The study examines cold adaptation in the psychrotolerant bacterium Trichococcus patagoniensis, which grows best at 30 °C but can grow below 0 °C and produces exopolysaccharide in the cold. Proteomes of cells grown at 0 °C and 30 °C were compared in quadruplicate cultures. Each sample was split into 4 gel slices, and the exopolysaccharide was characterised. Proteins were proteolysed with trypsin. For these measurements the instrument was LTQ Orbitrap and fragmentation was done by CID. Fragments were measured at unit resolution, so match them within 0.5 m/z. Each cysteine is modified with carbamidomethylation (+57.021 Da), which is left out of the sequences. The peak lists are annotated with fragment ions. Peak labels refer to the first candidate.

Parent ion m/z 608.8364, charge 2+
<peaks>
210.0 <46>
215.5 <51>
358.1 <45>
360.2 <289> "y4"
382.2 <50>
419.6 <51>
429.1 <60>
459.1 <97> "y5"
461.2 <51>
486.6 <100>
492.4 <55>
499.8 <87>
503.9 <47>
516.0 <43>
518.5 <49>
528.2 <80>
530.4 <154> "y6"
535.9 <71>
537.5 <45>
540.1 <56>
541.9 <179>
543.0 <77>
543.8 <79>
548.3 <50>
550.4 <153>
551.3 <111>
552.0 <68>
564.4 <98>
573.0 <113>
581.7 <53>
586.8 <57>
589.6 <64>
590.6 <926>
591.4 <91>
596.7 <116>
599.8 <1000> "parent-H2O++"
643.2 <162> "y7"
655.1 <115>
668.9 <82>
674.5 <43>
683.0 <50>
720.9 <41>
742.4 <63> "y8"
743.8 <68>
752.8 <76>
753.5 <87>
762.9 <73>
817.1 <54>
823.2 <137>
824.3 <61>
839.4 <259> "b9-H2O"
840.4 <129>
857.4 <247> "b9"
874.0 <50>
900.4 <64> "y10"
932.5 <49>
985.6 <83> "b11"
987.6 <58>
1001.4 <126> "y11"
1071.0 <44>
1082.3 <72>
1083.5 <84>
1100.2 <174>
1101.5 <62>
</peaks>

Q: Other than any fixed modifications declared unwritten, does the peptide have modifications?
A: No reportable modification.

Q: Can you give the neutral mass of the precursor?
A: 1215.658 Da, from (m/z − 1.00728) × 2.

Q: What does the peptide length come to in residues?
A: 13 amino acid residues.

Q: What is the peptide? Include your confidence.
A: SQTGTVIAVGAGR
Confidence: 0.99

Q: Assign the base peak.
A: The ion parent-H2O++ gives the peak at m/z 599.8; it corresponds to the whole peptide after loss of water.

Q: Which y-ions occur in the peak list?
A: y4, y5, y6, y7, y8, y10 and y11.

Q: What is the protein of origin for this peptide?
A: Co-chaperonin GroES (groES, A0A2T5I8C8), residues 34 to 46.